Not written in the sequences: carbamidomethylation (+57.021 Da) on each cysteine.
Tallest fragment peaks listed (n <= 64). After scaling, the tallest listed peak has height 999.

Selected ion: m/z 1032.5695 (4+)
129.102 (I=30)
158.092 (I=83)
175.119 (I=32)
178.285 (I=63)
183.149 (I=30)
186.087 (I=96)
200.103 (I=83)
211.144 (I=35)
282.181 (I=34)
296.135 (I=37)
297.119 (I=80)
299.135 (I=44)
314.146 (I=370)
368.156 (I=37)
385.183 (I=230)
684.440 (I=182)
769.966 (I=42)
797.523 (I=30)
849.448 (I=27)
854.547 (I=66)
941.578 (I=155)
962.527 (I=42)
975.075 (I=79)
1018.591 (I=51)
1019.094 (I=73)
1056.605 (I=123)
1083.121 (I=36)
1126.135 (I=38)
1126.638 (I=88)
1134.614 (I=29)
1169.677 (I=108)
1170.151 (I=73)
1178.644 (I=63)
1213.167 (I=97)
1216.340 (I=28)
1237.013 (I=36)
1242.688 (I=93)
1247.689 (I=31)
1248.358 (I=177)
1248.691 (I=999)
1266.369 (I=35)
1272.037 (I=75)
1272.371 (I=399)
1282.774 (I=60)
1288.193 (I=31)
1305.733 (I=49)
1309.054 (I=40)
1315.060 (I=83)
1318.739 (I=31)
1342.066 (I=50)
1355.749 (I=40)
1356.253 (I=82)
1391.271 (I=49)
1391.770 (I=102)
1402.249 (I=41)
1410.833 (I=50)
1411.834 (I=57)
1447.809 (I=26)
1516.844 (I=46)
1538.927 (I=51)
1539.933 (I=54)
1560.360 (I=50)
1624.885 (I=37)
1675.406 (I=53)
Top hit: NAQAPLALTESHLATLASSSQSPEAIKQLLDSGLPSLLVR
Posterior probability: 0.99
Other possibilities: none close
Mods: none | Calculated monoisotopic mass: 4126.2274 Da | Mass error: +5.2 ppm | Taxon: Homo sapiens | Observed mass: 4126.249 Da
Annotated peaks: [(175.119, "y(1)"), (684.440, "y(6)"), (797.523, "y(7)"), (854.547, "y(8)"), (941.578, "y(9)"), (1056.605, "y(10)"), (1282.774, "y(12)"), (1410.833, "y(13)"), (1538.927, "y(14)"), (769.966, "y(14)^2+"), (975.075, "y(18)^2+"), (1018.591, "y(19)^2+"), (1126.135, "y(21)^2+"), (1213.167, "y(23)^2+"), (1248.691, "y(24)^2+"), (1355.749, "y(26)^2+"), (1391.271, "y(27)^2+"), (1447.809, "y(28)^2+"), (1248.358, "y(36)^3+"), (1272.037, "y(37)^3+"), (186.087, "b(2)"), (314.146, "b(3)"), (385.183, "b(4)"), (296.135, "b(3)-H2O"), (297.119, "b(3)-NH3"), (368.156, "b(4)-NH3"), (158.092, "a(2)"), (183.149, "internal PL-CO"), (200.103, "internal AQ"), (211.144, "internal PL"), (282.181, "internal APL"), (1019.094, "y(19)^2+ isotope"), (1126.638, "y(21)^2+ isotope"), (1356.253, "y(26)^2+ isotope"), (1391.770, "y(27)^2+ isotope"), (1411.834, "y(13) isotope"), (1539.933, "y(14) isotope")]

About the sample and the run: The biological material was derived from Homo sapiens. Sample conditions: strain: U2OS; material: cells; genotype: overexpression of TMEM55B-GFP; extract: GFP immunoprecipitation, gel bands. Enzyme: trypsin. Spectra were acquired by HCD fragmentation; the instrument was Orbitrap Fusion Lumos.